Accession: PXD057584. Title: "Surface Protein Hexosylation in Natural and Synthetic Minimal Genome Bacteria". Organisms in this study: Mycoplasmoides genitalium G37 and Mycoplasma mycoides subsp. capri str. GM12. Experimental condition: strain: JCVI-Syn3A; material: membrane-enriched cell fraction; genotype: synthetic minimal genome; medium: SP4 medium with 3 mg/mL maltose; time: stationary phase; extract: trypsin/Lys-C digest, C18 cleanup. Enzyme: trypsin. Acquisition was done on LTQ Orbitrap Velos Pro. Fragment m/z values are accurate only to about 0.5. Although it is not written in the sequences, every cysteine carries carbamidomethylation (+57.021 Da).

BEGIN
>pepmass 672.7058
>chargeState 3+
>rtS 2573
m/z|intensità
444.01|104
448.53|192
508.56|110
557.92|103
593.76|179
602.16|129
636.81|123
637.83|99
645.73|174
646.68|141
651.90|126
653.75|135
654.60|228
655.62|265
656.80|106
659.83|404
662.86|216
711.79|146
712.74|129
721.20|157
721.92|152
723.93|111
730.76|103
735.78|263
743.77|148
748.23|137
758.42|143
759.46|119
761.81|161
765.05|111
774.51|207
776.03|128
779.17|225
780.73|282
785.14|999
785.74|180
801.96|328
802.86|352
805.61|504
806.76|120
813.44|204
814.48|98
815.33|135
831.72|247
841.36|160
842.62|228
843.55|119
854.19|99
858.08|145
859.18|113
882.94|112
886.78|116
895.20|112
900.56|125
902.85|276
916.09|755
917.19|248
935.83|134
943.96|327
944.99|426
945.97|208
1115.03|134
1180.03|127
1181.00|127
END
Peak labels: 448.53 -> y4+, 831.72 -> y8+, 902.85 -> y9+, 943.96 -> y18++, 508.56 -> b9++, 557.92 -> b10++, 593.76 -> b11++, 735.78 -> b14++, 785.14 -> b15++
Candidate: EIINPVDFSVAGQVVSLTK (likely, 65%)